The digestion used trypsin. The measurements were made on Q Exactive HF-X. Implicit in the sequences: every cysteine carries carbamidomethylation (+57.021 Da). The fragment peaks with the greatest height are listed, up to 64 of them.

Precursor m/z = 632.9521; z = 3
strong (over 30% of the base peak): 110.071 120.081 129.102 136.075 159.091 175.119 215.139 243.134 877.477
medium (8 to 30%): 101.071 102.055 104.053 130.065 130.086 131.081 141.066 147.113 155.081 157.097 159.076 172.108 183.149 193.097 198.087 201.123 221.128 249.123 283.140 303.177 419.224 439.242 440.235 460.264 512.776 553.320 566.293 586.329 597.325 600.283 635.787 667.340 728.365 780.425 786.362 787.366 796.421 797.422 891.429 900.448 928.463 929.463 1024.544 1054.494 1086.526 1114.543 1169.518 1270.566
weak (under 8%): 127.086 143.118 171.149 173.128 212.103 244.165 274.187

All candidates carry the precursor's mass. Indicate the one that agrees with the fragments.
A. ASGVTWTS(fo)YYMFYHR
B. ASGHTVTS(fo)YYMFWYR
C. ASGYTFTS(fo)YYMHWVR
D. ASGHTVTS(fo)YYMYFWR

Pick C, ASGYTFTS(fo)YYMHWVR.

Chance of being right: 0.90
Ion assignments:
175.119 y1
274.187 y2
460.264 y3
597.325 y4
728.365 y5
891.429 y6
1054.494 y7
1169.518 y8
1270.566 y9
635.787 y9++
159.076 b2
141.066 b2-H2O
198.087 b3-H2O
131.081 a2
104.053 M immonium
110.071 H immonium
120.081 F immonium
136.075 Y immonium
159.091 W immonium